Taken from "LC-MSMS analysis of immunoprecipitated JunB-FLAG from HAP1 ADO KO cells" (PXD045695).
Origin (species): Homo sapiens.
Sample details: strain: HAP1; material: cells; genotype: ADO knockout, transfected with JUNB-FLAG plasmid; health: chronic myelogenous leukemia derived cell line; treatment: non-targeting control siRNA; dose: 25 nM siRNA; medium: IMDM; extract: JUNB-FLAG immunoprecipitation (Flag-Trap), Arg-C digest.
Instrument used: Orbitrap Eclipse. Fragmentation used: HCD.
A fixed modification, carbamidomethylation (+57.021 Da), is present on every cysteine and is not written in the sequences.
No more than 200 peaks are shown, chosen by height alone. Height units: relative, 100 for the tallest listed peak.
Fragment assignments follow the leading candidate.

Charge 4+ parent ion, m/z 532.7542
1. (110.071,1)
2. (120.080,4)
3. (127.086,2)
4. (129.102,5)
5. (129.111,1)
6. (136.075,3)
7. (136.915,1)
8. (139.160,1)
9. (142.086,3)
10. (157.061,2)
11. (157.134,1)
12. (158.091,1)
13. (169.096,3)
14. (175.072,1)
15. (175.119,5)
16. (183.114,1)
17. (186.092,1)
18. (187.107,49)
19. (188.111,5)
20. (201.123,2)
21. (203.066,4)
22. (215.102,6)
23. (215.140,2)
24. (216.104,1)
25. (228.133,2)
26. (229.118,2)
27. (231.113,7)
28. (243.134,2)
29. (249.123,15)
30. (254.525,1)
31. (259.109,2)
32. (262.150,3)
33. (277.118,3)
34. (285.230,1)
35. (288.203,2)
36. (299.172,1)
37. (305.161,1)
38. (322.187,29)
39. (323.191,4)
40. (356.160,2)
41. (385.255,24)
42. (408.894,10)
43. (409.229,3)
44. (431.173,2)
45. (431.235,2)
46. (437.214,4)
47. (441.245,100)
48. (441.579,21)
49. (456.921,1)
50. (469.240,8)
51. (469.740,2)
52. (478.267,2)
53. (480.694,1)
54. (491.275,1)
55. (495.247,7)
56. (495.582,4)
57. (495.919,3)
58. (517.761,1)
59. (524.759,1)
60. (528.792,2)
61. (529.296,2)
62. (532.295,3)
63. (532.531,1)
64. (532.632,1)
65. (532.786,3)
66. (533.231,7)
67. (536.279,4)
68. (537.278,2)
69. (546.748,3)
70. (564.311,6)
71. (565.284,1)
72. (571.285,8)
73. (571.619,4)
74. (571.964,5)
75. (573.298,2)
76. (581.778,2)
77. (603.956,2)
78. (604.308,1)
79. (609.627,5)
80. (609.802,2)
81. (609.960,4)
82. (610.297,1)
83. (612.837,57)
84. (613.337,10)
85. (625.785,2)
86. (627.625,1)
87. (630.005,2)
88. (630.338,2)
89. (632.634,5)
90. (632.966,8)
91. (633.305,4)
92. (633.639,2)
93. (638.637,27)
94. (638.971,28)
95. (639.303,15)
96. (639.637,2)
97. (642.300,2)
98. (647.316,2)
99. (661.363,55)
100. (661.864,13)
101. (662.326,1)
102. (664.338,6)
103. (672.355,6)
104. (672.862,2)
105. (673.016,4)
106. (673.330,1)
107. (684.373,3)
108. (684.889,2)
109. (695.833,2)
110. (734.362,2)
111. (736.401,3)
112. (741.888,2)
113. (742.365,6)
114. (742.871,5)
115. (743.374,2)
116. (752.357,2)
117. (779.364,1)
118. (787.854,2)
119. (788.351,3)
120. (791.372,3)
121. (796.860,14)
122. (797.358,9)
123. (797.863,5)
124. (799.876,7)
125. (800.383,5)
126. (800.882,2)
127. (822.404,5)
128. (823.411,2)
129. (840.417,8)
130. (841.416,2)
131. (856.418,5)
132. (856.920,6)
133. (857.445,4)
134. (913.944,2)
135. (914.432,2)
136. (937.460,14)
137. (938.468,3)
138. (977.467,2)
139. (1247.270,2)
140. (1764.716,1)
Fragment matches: y1 +R = 175.119, y2 +F = 322.187, y3 +D = 437.214, y4 +V = 536.279, y5 +Q = 664.338, y7 +GT = 822.404, y12++ = 742.365, y12+++ = 495.247, y13++ +D = 799.876, y14++ +L = 856.418, y14+++ = 571.285, y15++ +D = 913.944, y15+++ = 609.627, y16+++ +S = 638.637, b2 +DV = 215.102, b14++ = 796.860, y1-NH3 = 158.091, y2-NH3 = 305.161, y5-NH3 = 647.316, y9-NH3++ = 524.759, y10-H2O++ = 581.778, y13-NH3++ = 791.372, b14-H2O++ = 787.854, b14-NH3++ = 788.351, a2 = 187.107, int(SDLD) = 431.173, F immonium = 120.080, a2 13C = 188.111, b2 13C = 216.104, y2 13C = 323.191, y12+++ 13C = 495.582, y12+++ 13C2 = 495.919, y4 13C = 537.278, y14+++ 13C = 571.619, y15+++ 13C = 609.960, y15+++ 13C2 = 610.297, y16+++ 13C = 638.971, y16+++ 13C2 = 639.303, y16+++ 13C3 = 639.637, y12++ 13C = 742.871, y12++ 13C2 = 743.374, b14++ 13C = 797.358, b14++ 13C2 = 797.863, y13++ 13C = 800.383, y13++ 13C2 = 800.882, y7 13C = 823.411, y14++ 13C = 856.920
Top hit: DVSDLDFRDKDGTQVDFR - confident
PTMs: none
Molecular formula: C90H138N26O34
Intensity explained: 38%
Backbone bonds with an ion: 11 of 17
From protein: RNA-binding protein 6 (RBM6, P78332)
Protein's organism: Homo sapiens
Neutral mass: 2126.988 Da
Order not fixed by the main ion series: D1-V2, F7-D11, G12-T13